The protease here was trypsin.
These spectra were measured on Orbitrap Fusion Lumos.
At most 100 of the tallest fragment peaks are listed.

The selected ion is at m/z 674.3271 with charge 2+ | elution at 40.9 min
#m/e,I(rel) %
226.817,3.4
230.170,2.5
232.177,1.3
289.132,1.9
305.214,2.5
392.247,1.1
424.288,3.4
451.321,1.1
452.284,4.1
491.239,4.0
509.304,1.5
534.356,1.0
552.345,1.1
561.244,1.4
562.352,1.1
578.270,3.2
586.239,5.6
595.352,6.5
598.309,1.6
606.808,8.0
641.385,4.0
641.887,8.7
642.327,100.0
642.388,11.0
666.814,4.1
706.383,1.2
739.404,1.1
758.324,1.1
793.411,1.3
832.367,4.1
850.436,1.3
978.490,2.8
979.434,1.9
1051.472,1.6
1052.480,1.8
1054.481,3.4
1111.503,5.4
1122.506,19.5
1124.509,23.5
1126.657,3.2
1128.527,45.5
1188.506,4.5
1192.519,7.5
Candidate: [+304.2071]-FGNM[+15.9949]SGQMR, probability 0.90
Modified residues: a TMTpro tag on the N-terminus and oxidation on M4 | Molecular formula: C49[13C]7H91N15[15N]2O17S2 | Intensity explained: 44% | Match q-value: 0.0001 | Precursor neutral mass: 1346.640 Da | Order not fixed by the main ion series: N3-M4, G6-R9
Annotation: 289.132 y2-NH3; 305.214 intact tag; 424.288 a1; 452.284 b1; 491.239 y4; 509.304 b2; 561.244 y5-NH3; 578.270 y5; 595.352 a3; 642.327 precursor-CH4SO(2+); 706.383 b4-CH4SO; 793.411 b5-CH4SO; 832.367 y8-CH4SO; 850.436 b6-CH4SO; 978.490 b7-CH4SO